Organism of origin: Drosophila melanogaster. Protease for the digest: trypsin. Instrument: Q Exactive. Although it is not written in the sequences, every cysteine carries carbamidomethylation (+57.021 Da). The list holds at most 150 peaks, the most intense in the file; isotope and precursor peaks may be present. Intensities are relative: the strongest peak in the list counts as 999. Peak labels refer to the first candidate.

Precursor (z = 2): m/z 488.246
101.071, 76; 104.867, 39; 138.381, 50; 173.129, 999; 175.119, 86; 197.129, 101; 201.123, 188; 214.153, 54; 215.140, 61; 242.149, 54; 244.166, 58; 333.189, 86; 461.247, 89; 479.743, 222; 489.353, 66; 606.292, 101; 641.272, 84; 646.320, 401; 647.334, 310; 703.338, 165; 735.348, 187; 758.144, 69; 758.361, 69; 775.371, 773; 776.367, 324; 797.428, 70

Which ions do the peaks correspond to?
101.07 -> imm Q | 173.13 -> a2 | 175.12 -> y1 | 201.12 -> b2 | 333.19 -> y3 | 461.25 -> y4 | 775.37 -> y7 | 776.37 -> y7 isotope

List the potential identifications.
SLEGQQSAR
Reliability: 0.99